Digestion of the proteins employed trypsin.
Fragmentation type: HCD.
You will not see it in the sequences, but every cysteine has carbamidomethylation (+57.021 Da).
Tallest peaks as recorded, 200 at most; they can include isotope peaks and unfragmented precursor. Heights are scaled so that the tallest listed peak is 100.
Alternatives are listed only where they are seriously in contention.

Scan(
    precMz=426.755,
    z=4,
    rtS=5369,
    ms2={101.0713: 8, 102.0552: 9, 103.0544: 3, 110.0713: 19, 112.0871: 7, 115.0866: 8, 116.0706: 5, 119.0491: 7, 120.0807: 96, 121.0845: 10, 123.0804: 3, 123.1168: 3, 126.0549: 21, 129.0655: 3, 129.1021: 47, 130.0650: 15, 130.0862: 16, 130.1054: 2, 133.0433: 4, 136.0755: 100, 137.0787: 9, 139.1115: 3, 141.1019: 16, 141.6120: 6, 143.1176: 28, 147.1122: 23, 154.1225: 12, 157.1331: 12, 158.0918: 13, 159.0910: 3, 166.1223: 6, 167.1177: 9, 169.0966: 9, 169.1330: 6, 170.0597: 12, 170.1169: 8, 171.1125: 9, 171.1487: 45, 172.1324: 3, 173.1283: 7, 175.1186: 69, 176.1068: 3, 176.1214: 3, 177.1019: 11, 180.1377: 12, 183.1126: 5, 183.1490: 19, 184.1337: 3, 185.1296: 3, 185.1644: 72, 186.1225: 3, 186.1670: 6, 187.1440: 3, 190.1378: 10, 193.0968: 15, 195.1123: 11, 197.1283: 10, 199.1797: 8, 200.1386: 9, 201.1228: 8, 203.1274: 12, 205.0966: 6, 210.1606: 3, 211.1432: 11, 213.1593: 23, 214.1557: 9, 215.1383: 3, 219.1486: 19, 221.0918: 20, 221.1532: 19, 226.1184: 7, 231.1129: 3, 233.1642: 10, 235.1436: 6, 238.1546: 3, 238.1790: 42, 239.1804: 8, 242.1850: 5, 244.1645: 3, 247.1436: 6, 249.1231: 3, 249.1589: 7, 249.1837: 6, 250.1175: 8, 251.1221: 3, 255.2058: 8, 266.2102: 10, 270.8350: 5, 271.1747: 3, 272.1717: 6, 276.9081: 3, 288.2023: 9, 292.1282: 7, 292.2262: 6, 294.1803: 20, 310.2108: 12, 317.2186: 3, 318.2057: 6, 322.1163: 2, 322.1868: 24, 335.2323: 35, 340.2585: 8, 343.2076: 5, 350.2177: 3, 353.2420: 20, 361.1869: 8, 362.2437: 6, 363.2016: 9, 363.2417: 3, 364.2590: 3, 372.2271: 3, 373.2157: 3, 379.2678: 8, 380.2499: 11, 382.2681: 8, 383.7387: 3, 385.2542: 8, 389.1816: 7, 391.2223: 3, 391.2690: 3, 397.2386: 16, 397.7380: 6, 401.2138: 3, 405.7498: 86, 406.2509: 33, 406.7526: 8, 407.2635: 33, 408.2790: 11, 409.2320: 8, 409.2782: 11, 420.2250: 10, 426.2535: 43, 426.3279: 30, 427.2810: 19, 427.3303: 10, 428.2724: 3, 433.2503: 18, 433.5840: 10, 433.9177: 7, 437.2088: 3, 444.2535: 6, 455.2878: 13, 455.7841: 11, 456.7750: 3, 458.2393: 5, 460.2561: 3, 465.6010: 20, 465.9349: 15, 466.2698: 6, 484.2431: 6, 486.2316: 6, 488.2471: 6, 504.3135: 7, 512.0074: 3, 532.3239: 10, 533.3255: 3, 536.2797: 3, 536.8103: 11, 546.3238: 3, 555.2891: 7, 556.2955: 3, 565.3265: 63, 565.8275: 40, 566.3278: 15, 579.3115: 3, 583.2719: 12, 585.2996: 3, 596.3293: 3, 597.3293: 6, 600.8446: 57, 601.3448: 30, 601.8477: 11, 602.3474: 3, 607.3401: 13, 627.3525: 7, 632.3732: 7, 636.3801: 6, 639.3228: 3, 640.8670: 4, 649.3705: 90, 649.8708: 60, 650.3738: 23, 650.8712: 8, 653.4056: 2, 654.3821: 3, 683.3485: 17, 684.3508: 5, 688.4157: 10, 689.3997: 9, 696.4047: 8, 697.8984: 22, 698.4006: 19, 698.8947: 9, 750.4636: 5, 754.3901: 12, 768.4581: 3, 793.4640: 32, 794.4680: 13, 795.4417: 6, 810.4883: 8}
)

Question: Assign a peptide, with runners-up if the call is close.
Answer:
1. VLPPPAGYVPIRTPAR (very high)

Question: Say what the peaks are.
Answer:
101.0713 AG-CO internal
112.0871 immonium R-NH3
129.0655 AG internal
136.0755 immonium Y
137.0787 immonium Y 13C
141.1019 PA-CO internal
158.0918 y1-NH3+
167.1177 PP-CO internal
169.0966 PA internal
169.1330 VP-CO internal
175.1186 y1+
176.1214 y1+ 13C
183.1490 LP-CO internal
185.1644 a2+
186.1670 a2+ 13C
193.0968 GY-CO internal
195.1123 PP internal
197.1283 VP internal
211.1432 LP internal
213.1593 b2+
221.0918 GY internal
226.1184 PAG internal
270.8350 y7+++
292.1282 AGY internal
310.2108 b3+
343.2076 y3+
363.2016 PPPA internal
379.2678 a4+
389.1816 PAGY internal
397.2386 y7-NH3++
397.7380 y7-NH3++ 13C
405.7498 y7++
406.2509 y7++ 13C
406.7526 y7++ 13C2
407.2635 b4+
420.2250 PPPAG internal
433.2503 y12+++
433.5840 y12+++ 13C
433.9177 y12+++ 13C2
444.2535 y4+
455.2878 y8++
465.6010 y13+++
465.9349 y13+++ 13C
466.2698 y13+++ 13C2
486.2316 PPAGY internal
488.2471 PAGYV internal
504.3135 b5+
536.8103 y9++
565.3265 y10++
565.8275 y10++ 13C
566.3278 y10++ 13C2
585.2996 PPAGYV internal
600.8446 y11++
601.3448 y11++ 13C
601.8477 y11++ 13C2
602.3474 y11++ 13C3
632.3732 b7+
636.3801 PIRTPA internal
649.3705 y12++
649.8708 y12++ 13C
650.3738 y12++ 13C2
650.8712 y12++ 13C3
696.4047 y6-NH3+
697.8984 y13++
698.4006 y13++ 13C
793.4640 y7-NH3+
794.4680 y7-NH3+ 13C
795.4417 b8+
810.4883 y7+

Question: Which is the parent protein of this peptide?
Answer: Splicing factor 3B subunit 1 (SF3B1, O75533), residues 414 to 429.

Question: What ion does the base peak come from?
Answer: m/z 136.0755 represents immonium Y, namely the immonium ion of tyrosine.

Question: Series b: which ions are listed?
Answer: b2, b3, b4, b5, b7 and b8.